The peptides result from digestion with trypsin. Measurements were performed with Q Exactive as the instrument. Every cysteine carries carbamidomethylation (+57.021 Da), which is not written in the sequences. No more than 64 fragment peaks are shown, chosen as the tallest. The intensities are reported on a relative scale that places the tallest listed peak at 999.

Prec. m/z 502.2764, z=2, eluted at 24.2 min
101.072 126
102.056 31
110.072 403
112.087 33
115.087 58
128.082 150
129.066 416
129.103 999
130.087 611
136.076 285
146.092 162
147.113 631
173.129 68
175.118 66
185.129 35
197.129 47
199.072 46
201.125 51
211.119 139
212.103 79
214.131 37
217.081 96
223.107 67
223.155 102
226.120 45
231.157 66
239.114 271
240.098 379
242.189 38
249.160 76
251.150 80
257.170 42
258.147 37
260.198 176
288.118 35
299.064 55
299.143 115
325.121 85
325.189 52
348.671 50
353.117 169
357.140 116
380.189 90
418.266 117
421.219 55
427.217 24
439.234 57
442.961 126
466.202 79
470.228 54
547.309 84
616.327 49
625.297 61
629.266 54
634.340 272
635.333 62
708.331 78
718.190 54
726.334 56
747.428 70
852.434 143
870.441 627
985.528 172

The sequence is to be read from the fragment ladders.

The precursor's neutral mass is 1002.538 Da, given m/z 502.2764 and charge 2+.

The y ladder begins at 19.018 (water plus a proton) and is read from the C-terminus:
y1 147.113: +128.095 = K
y2 260.198: +113.085 = L/I
y4 418.266: +158.068 = possibly A + S, or G + T (order not shown)
y5 547.309: +129.043 = E
y6 634.340: +87.031 = S
y7 747.428: +113.088 = L/I
Delta (MH+ - last y): 256.12 = a mass that would fit Q + Q

Sequence with mass gaps: (256.12 Da)LSE(158.068 Da)LK. L = Leu or Ile.

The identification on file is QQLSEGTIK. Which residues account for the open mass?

QQ accounts for the 256.12 gap (calc. 256.117).
GT accounts for the 158.068 gap (calc. 158.069).
The peptide's calculated mass is 1002.535 Da.

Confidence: high
Peak assignments:
a1 101.072
Imm-E 102.056
y1-H2O 129.103
y1-NH3 130.087
y1 147.113
y4-NH3++ 201.125
b2-H2O 239.114
b2-NH3 240.098
y2-H2O 242.189
y2 260.198
internal-EGT 288.118
y4 418.266
b4-H2O 439.234
y5 547.309
y6-H2O 616.327
b6-H2O 625.297
y6 634.340
y7 747.428